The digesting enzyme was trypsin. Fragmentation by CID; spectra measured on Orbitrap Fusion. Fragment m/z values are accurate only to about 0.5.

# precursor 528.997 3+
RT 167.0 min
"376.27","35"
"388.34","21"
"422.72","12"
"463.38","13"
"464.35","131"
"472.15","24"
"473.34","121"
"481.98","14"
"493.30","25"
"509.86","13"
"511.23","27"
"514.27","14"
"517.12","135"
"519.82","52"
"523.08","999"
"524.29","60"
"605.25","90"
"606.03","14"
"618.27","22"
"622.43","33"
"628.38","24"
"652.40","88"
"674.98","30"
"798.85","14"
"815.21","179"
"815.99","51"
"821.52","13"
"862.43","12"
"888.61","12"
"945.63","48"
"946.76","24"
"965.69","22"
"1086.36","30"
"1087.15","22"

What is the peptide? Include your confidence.
[TMT6plex]-VTVVFSTVFK[TMT6plex] (high, 99%)

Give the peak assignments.
y1 (376.27), y3 (622.43), b4 (628.38), b5(2+) (388.34), b6 (862.43), y7-18(2+) (519.82), b3-18 (511.23), b7-18 (945.63), b7-18(2+) (473.34), b9(2+) or y3-17 (605.25), b7-18 M+1 (946.76)

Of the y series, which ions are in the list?
y1 and y3.

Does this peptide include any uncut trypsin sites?
No.

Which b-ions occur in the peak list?
b4, b5 and b6.

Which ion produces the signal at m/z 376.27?
The peak at m/z 376.27 is y1: the last residue (K), charge 1+.